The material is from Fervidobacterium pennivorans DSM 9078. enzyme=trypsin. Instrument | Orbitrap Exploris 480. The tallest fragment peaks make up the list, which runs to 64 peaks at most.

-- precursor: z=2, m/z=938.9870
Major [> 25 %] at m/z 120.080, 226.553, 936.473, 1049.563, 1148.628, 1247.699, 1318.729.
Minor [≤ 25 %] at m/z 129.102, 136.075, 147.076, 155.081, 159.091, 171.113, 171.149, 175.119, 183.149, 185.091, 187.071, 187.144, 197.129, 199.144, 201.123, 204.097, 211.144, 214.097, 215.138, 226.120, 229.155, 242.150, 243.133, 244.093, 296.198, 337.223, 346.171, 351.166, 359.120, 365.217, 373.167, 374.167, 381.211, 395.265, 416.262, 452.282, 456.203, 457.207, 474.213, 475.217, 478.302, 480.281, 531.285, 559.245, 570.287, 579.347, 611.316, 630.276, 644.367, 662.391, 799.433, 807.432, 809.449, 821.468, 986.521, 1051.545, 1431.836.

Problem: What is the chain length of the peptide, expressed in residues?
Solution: Residues: 17.

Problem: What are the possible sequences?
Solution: GDADSIAVVLEYLDQLR
Assignment confidence: 0.99

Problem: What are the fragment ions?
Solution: [(136.08, "imm. Y"), (175.12, "y1"), (244.09, "b3"), (359.12, "b4"), (416.26, "y3"), (531.29, "y4"), (559.25, "b6"), (630.28, "b7"), (644.37, "y5"), (807.43, "y6"), (936.47, "y7"), (1049.56, "y8"), (1148.63, "y9"), (1247.70, "y10"), (1318.73, "y11"), (1431.84, "y12")]

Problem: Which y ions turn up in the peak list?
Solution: y1, y3, y4, y5, y6, y7, y8, y9, y10, y11 and y12.

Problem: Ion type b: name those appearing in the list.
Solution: b3, b4, b6 and b7.

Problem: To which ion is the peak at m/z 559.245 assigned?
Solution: m/z: 559.245 | Ion: b6 | Description: the first 6 residues (GDADSI), charge 1+